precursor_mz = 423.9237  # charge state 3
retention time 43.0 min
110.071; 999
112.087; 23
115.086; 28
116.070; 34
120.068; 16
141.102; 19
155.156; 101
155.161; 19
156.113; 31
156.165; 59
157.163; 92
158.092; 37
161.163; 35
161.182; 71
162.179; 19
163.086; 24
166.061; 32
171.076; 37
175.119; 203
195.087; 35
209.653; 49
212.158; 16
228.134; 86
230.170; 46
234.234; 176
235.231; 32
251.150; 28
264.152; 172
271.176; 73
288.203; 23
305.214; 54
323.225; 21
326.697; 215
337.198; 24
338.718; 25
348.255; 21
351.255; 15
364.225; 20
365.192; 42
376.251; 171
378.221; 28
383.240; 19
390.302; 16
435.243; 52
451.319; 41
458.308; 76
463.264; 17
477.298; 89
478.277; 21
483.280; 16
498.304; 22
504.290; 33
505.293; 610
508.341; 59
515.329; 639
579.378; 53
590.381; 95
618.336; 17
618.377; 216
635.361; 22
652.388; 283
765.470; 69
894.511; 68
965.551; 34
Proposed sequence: (+304.21)-AQ(+0.98)IHGGILR, probability 99%
Monoisotopic mass: 1268.7526 Da
Taxon: Homo sapiens
Order not shown by the fragments: none
Matched peaks: 110.071 [imm H] | 112.087 [imm R-NH3] | 158.092 [y1-NH3] | 175.119 [y1] | 195.087 [int. HG] | 228.134 [int. GGI] | 251.150 [int. IH] | 271.176 [y2-NH3] | 288.203 [y2] | 305.214 [whole tag] | 326.697 [y6++] | 348.255 [a1] | 365.192 [int. IHGG] | 376.251 [b1] | 378.221 [b4++] | 383.240 [y7++] | 435.243 [b6++] | 458.308 [y4] | 477.298 [a2] | 498.304 [y5-NH3] | 505.293 [b2] | 515.329 [y5] | 590.381 [a3] | 618.377 [b3] | 635.361 [y6-NH3] | 652.388 [y6] | 765.470 [y7] | 894.511 [y8]

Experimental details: In terms of species, the sample is from Homo sapiens. The proteins underwent trypsin digestion. MS/MS on Orbitrap Exploris 480, fragmentation by HCD.